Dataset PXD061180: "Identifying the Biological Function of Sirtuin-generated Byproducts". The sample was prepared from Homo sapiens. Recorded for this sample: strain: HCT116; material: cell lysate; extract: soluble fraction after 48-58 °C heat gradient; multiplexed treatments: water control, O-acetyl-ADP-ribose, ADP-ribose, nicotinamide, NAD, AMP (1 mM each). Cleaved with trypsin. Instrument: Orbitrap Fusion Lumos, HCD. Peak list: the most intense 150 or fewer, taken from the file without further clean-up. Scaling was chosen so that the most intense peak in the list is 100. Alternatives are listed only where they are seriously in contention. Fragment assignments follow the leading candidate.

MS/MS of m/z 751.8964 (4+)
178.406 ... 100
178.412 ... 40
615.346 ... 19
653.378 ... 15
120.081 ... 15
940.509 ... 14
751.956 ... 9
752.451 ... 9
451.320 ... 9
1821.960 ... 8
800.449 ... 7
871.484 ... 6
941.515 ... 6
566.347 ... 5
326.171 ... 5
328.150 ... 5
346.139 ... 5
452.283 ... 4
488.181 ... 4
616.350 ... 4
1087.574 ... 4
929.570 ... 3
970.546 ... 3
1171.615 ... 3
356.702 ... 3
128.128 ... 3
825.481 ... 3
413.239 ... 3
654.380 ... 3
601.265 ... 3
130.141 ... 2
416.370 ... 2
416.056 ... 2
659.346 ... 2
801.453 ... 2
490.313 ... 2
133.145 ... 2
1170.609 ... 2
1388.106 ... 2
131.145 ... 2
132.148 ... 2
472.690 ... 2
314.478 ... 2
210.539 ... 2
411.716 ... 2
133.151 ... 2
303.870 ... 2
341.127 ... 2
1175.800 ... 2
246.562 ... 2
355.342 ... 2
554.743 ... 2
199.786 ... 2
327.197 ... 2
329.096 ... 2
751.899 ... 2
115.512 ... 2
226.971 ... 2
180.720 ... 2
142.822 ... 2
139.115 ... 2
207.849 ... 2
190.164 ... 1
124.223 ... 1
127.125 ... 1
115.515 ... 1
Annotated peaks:
m/z 451.320: y(1)
m/z 566.347: y(2)
m/z 653.378: y(3)
m/z 327.197: y(3)^2+
m/z 800.449: y(4)
m/z 871.484: y(5)
m/z 970.546: y(6)
m/z 452.283: b(1)
m/z 615.346: b(2)
m/z 825.481: b(4)
m/z 940.509: b(5)
m/z 1087.574: b(6)
m/z 1170.609: b(7)-H2O
m/z 751.899: p^4+
m/z 326.171: internal PLD
m/z 328.150: internal PTE
m/z 413.239: internal EIVA
m/z 488.181: internal C(cam)PTE
m/z 120.081: imm. F
m/z 127.125: reporter ion
m/z 128.128: reporter ion
m/z 130.141: reporter ion
m/z 131.145: reporter ion
m/z 132.148: reporter ion
m/z 133.145: reporter ion
m/z 133.151: reporter ion
m/z 616.350: b(2) isotope
m/z 654.380: y(3) isotope
m/z 801.453: y(4) isotope
m/z 941.515: b(5) isotope
Candidates:
  (tmtpro)-FYPLDFTFVC(cam)PTEIVAFSDK(tmtpro) | 99%
Molecular formula: C131[13C]14H212N24[15N]4O38S
Share of listed intensity explained: 40%
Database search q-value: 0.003
Source protein: Thioredoxin-dependent peroxide reductase, mitochondrial (PRDX3, P30048)
Cleavage: one end was not made by the enzyme